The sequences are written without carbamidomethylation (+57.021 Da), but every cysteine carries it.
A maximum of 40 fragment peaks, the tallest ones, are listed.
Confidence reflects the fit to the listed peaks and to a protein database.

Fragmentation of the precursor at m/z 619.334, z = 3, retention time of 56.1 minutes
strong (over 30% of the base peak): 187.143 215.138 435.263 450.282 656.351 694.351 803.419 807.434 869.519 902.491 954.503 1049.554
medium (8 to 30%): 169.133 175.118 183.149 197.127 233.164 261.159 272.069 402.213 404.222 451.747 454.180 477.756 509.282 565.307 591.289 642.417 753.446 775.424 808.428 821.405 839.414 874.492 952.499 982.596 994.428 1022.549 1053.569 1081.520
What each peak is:
ion	m/z
y3 +FRK	450.282
y4 +D	565.307
y5 +E	694.351
y6 +L	807.434
y6++	404.222
y7 +F	954.503
y7++	477.756
y8 +V	1053.569
b5	509.282
b6 +F	656.351
b7 +F	803.419
b7++	402.213
b8 +V	902.491
b8++	451.747
b9 +F	1049.554
a7	775.424
a8	874.492
internal FL-CO	233.164
internal FL	261.159
Peptide call: RPPSAFFVFLEDFRK
Probability: 99%
Mods: none
Calculated monoisotopic mass: 1854.9781 Da
Matched intensity: 61%
Backbone bonds with an ion: 8 of 14
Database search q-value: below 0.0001
Stretches of unproven order: R1-A5, F13-K15

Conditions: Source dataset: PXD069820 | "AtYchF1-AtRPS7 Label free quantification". The sample originates from Arabidopsis thaliana. Sample conditions: material: whole seedlings; time: 11 days old. Digested with trypsin. The instrument in this experiment was Orbitrap Fusion Lumos; ions were fragmented by HCD.